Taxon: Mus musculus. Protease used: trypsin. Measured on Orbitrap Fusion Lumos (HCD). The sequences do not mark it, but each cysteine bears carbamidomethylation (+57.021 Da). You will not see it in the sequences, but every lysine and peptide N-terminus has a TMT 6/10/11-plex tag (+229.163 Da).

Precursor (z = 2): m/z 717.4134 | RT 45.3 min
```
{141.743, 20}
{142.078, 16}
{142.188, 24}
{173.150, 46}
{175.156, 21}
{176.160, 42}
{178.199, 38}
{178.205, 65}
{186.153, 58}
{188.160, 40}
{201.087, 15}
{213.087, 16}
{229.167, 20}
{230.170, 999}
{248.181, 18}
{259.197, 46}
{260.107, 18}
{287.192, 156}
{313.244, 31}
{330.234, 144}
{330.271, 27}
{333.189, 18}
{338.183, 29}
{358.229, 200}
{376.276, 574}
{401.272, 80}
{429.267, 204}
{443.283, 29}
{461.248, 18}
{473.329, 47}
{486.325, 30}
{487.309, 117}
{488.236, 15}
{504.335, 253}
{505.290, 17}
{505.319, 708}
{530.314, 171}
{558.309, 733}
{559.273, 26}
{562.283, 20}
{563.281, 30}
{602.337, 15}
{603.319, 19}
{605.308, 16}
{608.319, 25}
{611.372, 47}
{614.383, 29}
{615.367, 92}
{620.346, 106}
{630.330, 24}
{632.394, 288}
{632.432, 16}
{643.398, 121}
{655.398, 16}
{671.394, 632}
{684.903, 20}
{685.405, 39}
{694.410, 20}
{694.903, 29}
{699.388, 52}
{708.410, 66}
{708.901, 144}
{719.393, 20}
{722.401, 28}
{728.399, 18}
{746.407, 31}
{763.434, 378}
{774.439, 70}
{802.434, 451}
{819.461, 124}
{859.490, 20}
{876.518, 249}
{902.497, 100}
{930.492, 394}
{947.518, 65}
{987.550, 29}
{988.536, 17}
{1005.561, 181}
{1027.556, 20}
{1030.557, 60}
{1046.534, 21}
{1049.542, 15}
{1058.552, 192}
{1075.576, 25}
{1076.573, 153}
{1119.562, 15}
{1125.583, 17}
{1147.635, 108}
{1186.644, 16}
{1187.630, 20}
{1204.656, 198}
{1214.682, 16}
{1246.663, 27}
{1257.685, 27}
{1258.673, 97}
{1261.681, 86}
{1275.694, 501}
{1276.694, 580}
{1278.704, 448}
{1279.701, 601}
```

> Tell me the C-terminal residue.
Lysine (K)

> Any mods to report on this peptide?
Negative.

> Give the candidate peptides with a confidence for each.
GAAELMQQK (firm)

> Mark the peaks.
201.087 int. AE, 230.170 cleaved tag, 259.197 a1, 260.107 int. MQ, 287.192 b1, 330.234 a2, 358.229 b2, 376.276 y1, 401.272 a3, 429.267 b3, 486.325 y2-H2O, 487.309 y2-NH3, 504.335 y2, 530.314 a4, 558.309 b4, 614.383 y3-H2O, 615.367 y3-NH3, 632.394 y3, 643.398 a5, 671.394 b5, 708.410 p-H2O^2+, 708.901 p-NH3^2+, 746.407 y4-NH3, 763.434 y4, 774.439 a6, 802.434 b6, 859.490 y5-NH3, 876.518 y5, 902.497 a7, 930.492 b7, 987.550 y6-H2O, 988.536 y6-NH3, 1005.561 y6, 1030.557 a8, 1058.552 b8, 1147.635 y8

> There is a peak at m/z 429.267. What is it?
Ion: b3. m/z: 429.267. Corresponds to the first 3 residues (GAA), charge 1+.